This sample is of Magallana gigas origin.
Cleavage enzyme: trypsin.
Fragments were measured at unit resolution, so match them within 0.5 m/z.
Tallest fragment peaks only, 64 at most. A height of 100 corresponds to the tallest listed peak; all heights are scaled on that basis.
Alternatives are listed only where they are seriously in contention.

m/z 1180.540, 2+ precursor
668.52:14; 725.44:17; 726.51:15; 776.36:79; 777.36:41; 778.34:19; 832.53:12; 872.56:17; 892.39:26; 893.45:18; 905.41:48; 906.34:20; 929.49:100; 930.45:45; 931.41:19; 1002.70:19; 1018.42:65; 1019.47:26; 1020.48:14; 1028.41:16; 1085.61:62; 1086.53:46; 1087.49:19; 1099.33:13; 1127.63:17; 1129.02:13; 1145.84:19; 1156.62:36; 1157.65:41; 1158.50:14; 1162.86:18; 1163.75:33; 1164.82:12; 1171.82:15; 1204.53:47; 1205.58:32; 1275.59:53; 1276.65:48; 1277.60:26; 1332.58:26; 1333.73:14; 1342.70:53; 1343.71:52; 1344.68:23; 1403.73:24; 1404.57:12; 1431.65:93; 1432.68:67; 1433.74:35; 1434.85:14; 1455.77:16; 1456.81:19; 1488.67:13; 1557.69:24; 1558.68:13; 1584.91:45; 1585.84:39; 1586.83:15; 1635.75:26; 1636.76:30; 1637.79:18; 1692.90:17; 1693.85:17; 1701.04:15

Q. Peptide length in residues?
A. Its length is 20 residues.

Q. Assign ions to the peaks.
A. [(668.52, "y5"), (725.44, "y6 +G"), (872.56, "y7 +F"), (929.49, "y8 +G"), (1028.41, "y9 +V"), (1085.61, "y10 +G"), (1156.62, "y11 +A"), (1342.70, "y12 +W"), (1455.77, "y13 +I"), (1584.91, "y14 +E"), (776.36, "b6"), (905.41, "b7 +E"), (1018.42, "b8 +I"), (1204.53, "b9 +W"), (1275.59, "b10 +A"), (1332.58, "b11 +G"), (1431.65, "b12 +V"), (1488.67, "b13 +G"), (1635.75, "b14 +F"), (1692.90, "b15 +G"), (1171.82, "precursor-H2O++"), (777.36, "b6 M+1"), (906.34, "b7 M+1"), (930.45, "y8 M+1"), (1019.47, "b8 M+1"), (1086.53, "y10 M+1"), (1205.58, "b9 M+1"), (1276.65, "b10 M+1"), (1333.73, "b11 M+1"), (1343.71, "y12 M+1"), (1432.68, "b12 M+1"), (1585.84, "y14 M+1"), (1636.76, "b14 M+1"), (1693.85, "b15 M+1")]

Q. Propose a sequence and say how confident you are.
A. MRDEEDEIWAGVGFGPNFYK
How sure: very high, 99%

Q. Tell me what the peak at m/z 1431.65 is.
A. The ion b12 accounts for m/z 1431.65: the first 12 residues (MRDEEDEIWAGV), charge 1+.

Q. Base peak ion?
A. Assignment for m/z 929.49: y8, i.e. the last 8 residues (GFGPNFYK), charge 1+.

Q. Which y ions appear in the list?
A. y5, y6, y7, y8, y9, y10, y11, y12, y13 and y14.

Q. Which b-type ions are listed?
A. b6, b7, b8, b9, b10, b11, b12, b13, b14 and b15.